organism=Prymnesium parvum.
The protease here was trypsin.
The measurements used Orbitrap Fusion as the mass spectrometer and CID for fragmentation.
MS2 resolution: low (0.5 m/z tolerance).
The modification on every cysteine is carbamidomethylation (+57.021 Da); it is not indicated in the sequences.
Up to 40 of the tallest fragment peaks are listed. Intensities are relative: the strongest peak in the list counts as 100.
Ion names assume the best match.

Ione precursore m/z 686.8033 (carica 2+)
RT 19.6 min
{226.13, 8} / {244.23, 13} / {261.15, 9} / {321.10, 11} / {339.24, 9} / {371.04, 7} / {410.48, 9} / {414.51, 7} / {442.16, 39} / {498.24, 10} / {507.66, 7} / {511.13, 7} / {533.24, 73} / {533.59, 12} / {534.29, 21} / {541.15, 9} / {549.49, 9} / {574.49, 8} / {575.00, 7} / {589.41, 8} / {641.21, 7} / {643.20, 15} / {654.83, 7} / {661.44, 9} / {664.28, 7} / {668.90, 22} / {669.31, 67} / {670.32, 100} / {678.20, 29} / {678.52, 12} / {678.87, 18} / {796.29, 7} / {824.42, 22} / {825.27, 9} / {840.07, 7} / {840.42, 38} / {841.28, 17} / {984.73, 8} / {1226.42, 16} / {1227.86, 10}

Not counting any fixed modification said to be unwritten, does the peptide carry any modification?
None.

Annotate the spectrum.
b4 at 533.24; y6 at 840.42; b6 at 824.42; y6 isotope at 841.28; b9 at 1226.42; b5-H2O at 643.20; y2-NH3 at 244.23; y4 at 549.49; y2 at 261.15; b6 isotope at 825.27; b5 at 661.44; a6 at 796.29

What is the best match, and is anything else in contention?
RFNDQYCQNK
Probability correct: 99%
Next best: none in contention

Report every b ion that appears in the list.
b4, b5, b6 and b9.

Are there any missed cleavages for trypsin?
1; cleavage was missed after R1.

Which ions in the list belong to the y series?
y2, y4 and y6.